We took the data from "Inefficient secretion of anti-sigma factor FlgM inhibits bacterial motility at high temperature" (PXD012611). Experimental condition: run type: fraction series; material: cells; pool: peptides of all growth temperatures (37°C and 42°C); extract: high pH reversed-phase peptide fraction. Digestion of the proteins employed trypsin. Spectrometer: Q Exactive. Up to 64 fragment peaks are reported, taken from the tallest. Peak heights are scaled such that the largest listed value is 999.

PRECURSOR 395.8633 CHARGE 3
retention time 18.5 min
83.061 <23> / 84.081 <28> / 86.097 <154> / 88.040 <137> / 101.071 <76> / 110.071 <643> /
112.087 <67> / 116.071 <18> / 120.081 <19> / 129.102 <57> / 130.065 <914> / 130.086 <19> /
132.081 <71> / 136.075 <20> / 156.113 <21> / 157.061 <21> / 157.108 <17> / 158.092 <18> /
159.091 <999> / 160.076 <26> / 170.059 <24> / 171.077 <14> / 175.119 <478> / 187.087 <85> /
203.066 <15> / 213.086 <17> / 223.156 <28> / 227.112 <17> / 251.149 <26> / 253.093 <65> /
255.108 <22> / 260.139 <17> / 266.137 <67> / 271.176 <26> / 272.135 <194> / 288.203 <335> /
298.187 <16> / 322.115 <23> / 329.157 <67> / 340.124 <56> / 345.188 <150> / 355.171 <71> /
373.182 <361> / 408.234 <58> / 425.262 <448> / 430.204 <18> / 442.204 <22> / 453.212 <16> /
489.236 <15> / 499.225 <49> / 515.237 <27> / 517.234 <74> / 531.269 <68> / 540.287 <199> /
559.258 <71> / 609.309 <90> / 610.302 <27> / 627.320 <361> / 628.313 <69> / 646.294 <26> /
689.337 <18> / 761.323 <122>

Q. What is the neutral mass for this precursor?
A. First m/z − 1.00728, then × 3: 1184.568 Da.

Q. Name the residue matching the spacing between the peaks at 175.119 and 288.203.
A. Gap 113.084: leucine or isoleucine (L/I), residue mass 113.084.

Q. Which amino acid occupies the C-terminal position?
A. R, arginine.

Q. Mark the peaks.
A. 86.097 immonium L/I, 88.040 immonium D, 110.071 immonium H, 112.087 immonium R-NH3, 157.108 y1-H2O, 158.092 y1-NH3, 159.091 immonium W, 175.119 y1, 203.066 internal SD, 223.156 internal HI-CO, 251.149 internal HI, 253.093 internal DH, 255.108 b2-NH3, 271.176 y2-NH3, 272.135 b2, 288.203 y2, 322.115 internal SDH-H2O, 340.124 internal SDH, 345.188 a3, 355.171 b3-H2O, 373.182 b3, 408.234 y3-NH3, 425.262 y3, 453.212 internal SDHI, 515.237 y8^2, 531.269 a4, 540.287 y4, 559.258 b4, 609.309 y5-H2O, 627.320 y5, 646.294 b5, 761.323 b6

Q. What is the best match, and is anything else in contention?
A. RDTWSDHIR
Estimated probability: 99%

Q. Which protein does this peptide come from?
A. Oxygen-insensitive NADPH nitroreductase (nfsA, P17117), residues 209 to 217.

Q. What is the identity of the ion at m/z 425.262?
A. The peak at m/z 425.262 belongs to y3, i.e. the last 3 residues (HIR), charge 1+.

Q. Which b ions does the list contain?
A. b2, b3, b4, b5 and b6.